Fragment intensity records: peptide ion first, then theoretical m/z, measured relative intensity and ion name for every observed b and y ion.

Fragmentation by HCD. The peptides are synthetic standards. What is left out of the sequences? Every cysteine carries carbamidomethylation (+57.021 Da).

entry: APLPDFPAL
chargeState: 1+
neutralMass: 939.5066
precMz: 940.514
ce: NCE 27
moz: [169.097, 282.181, 300.192, 379.234, 447.260, 494.261, 641.329, 659.340, 738.382, 772.424, 809.419, 869.477]
rel: [5, 5, 30, 3, 14, 9, 78, 100, 5, 12, 11, 5]
ann: ["b2", "b3", "y3", "b4", "y4", "b5", "b6", "y6", "b7", "y7", "b8", "y8"]

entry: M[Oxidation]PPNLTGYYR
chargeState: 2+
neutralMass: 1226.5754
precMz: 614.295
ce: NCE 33
moz: [175.119, 245.095, 338.182, 342.148, 456.191, 492.251, 501.246, 540.777, 558.267, 569.275, 659.315, 772.399, 886.442, 983.495, 1080.547]
rel: [9, 7, 4, 2, 2, 20, 3, 46, 24, 1, 33, 20, 31, 100, 16]
ann: ["y1", "b2", "y2", "b3", "b4", "y8(2+)", "y3", "y9(2+)", "y4", "b5", "y5", "y6", "y7", "y8", "y9"]

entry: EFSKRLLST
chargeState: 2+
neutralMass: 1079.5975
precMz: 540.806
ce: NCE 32
moz: [120.066, 207.098, 277.118, 320.182, 359.235, 381.219, 402.751, 437.761, 476.285, 481.277, 589.367, 648.346, 717.462, 761.430, 804.494, 874.515, 951.562, 961.547]
rel: [27, 32, 13, 2, 6, 1, 27, 5, 39, 36, 26, 7, 22, 7, 100, 15, 23, 9]
ann: ["y1", "y2", "b2", "y3", "y6(2+)", "b6(2+)", "y7(2+)", "b7(2+)", "y8(2+)", "b8(2+)", "y5", "b5", "y6", "b6", "y7", "b7", "y8", "b8"]

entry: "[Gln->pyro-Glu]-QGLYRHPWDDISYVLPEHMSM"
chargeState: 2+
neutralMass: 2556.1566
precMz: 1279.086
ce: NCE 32
moz: [368.131, 505.190, 601.309, 626.281, 634.232, 682.823, 726.339, 731.285, 738.368, 807.870, 844.369, 857.405, 913.947, 943.438, 1021.500, 1026.994, 1095.524, 1106.501, 1136.527, 1138.517, 1161.044, 1193.533, 1204.560, 1251.554, 1306.617, 1364.638, 1421.644, 1451.670, 1614.734, 1713.802, 1819.803, 1826.886]
rel: [2, 40, 15, 6, 3, 5, 13, 100, 17, 17, 30, 21, 12, 5, 4, 6, 16, 4, 29, 2, 9, 4, 4, 28, 5, 5, 7, 4, 7, 21, 3, 42]
ann: ["y3", "y4", "b5", "b10(2+)", "y5", "b11(2+)", "b12(2+)", "y6", "b6", "b13(2+)", "y7", "b14(2+)", "b15(2+)", "y8", "b8", "b17(2+)", "b18(2+)", "y9", "b9", "y18(2+)", "b19(2+)", "y10", "b20(2+)", "b10", "y11", "b11", "y12", "b12", "b13", "b14", "y15", "b15"]

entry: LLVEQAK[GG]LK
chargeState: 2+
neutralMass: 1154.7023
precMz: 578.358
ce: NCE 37
moz: [147.113, 227.175, 260.197, 326.244, 455.286, 502.335, 573.372, 701.430, 830.473, 929.541, 1042.625]
rel: [11, 100, 13, 8, 2, 37, 50, 35, 78, 78, 12]
ann: ["y1", "b2", "y2", "b3", "b4", "y3", "y4", "y5", "y6", "y7", "y8"]

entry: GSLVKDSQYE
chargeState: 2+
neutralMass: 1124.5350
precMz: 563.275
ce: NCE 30
moz: [145.061, 148.060, 258.145, 311.124, 357.213, 408.217, 439.182, 485.308, 489.748, 491.248, 600.335, 687.367, 769.336, 815.426, 868.405, 978.489, 981.489]
rel: [8, 92, 21, 99, 17, 4, 2, 4, 2, 2, 11, 10, 52, 100, 40, 18, 8]
ann: ["b2", "y1", "b3", "y2", "b4", "b8(2+)", "y3", "b5", "b9(2+)", "y8(2+)", "b6", "b7", "y6", "b8", "y7", "b9", "y8"]

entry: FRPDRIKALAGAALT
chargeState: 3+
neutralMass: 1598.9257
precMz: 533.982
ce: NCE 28
moz: [120.066, 233.150, 457.272, 549.333, 584.851, 613.362, 648.885, 684.399, 726.936, 740.941]
rel: [12, 6, 1, 1, 2, 2, 19, 100, 6, 35]
ann: ["y1", "y2", "b7(2+)", "b9(2+)", "b10(2+)", "b11(2+)", "y13(2+)", "b13(2+)", "y14(2+)", "b14(2+)"]

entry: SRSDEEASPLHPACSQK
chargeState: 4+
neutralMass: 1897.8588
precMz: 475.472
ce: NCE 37
moz: [147.113, 244.140, 275.171, 331.172, 345.666, 346.511, 362.203, 388.164, 414.195, 446.199, 470.737, 519.263, 522.234, 562.779, 575.242, 593.271, 598.298, 653.805, 690.324, 704.285, 775.322, 827.383, 828.370, 940.467, 1037.520]
rel: [9, 10, 3, 5, 10, 9, 8, 1, 26, 82, 3, 22, 13, 12, 66, 12, 3, 2, 100, 49, 13, 15, 5, 3, 2]
ann: ["y1", "b2", "y2", "b3", "y6(2+)", "y9(3+)", "y3", "b7(2+)", "y7(2+)", "b4", "y8(2+)", "y9(2+)", "y4", "y10(2+)", "b5", "y5", "y11(2+)", "b12(2+)", "y6", "b6", "b7", "y7", "y15(2+)", "y8", "y9"]

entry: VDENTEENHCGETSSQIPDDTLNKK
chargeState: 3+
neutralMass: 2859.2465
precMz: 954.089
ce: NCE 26
moz: [215.103, 344.145, 389.251, 458.188, 465.748, 559.236, 603.382, 629.836, 718.409, 723.875, 801.802, 817.321, 833.436, 845.318, 909.348, 930.489, 965.452, 965.890, 1022.474, 1043.573, 1068.423, 1086.995, 1151.516, 1171.632, 1202.040, 1258.664, 1259.062, 1414.518, 1817.688]
rel: [5, 4, 3, 3, 16, 3, 6, 4, 7, 3, 4, 3, 4, 5, 11, 100, 3, 8, 4, 10, 3, 5, 5, 3, 6, 4, 3, 4, 3]
ann: ["b2", "b3", "y3", "b4", "y8(2+)", "b5", "y5", "y11(2+)", "y6", "y13(2+)", "b14(2+)", "b7", "y7", "b15(2+)", "b16(2+)", "y8", "y17(2+)", "b17(2+)", "y18(2+)", "y9", "b9", "y19(2+)", "y20(2+)", "y10", "y21(2+)", "y11", "y22(2+)", "b12", "b16"]